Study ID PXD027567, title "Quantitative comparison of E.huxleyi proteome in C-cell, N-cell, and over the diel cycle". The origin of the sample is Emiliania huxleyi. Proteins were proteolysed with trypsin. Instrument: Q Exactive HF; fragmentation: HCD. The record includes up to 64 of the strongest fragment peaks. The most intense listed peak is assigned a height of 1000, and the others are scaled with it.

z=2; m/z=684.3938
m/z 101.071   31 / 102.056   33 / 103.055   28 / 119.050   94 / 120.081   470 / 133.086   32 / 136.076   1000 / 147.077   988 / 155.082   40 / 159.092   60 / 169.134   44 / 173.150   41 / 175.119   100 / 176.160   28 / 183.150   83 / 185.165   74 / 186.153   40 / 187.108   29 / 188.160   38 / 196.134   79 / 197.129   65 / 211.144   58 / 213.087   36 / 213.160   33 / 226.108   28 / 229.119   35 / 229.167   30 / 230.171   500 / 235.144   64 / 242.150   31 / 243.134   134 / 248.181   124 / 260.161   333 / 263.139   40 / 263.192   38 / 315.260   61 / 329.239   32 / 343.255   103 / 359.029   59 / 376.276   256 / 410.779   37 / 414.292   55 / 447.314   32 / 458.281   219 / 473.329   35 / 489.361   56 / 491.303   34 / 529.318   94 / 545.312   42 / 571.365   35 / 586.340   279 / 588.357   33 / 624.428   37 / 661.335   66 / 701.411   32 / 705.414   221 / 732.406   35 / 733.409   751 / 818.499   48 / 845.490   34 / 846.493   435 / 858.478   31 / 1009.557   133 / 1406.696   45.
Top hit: (+229.16)-LDAGFLYVLQ
Confidence in the match: high
Modified residues: a TMT 6/10/11-plex tag on the N-terminus
Explained intensity: 74%
Bonds covered: 9 of 9
Measured neutral mass: 1366.773 Da
Cleavage: one end was not made by the enzyme
Order taken from the database: none
Peak labels:
m/z 101.071   31 [imm(Q)] / 102.056   33 [?] / 103.055   28 [?] / 119.050   94 [?] / 120.081   470 [imm(F)] / 133.086   32 [?] / 136.076   1000 [imm(Y)] / 147.077   988 [y1] / 155.082   40 [?] / 159.092   60 [?] / 169.134   44 [?] / 173.150   41 [?] / 175.119   100 [?] / 176.160   28 [?] / 183.150   83 [?] / 185.165   74 [internal VL-CO] / 186.153   40 [?] / 187.108   29 [?] / 188.160   38 [?] / 196.134   79 [?] / 197.129   65 [?] / 211.144   58 [?] / 213.087   36 [?] / 213.160   33 [internal VL] / 226.108   28 [?] / 229.119   35 [?] / 229.167   30 [?] / 230.171   500 [cleaved tag] / 235.144   64 [internal YV-CO] / 242.150   31 [y2-H2O] / 243.134   134 [y2-NH3] / 248.181   124 [?] / 260.161   333 [y2] / 263.139   40 [internal YV] / 263.192   38 [?] / 315.260   61 [a1] / 329.239   32 [?] / 343.255   103 [b1] / 359.029   59 [?] / 376.276   256 [?] / 410.779   37 [?] / 414.292   55 [?] / 447.314   32 [?] / 458.281   219 [b2] / 473.329   35 [?] / 489.361   56 [?] / 491.303   34 [?] / 529.318   94 [b3] / 545.312   42 [?] / 571.365   35 [?] / 586.340   279 [b4] / 588.357   33 [?] / 624.428   37 [?] / 661.335   66 [?] / 701.411   32 [?] / 705.414   221 [a5] / 732.406   35 [?] / 733.409   751 [b5] / 818.499   48 [a6] / 845.490   34 [?] / 846.493   435 [b6] / 858.478   31 [?] / 1009.557   133 [b7] / 1406.696   45 [?].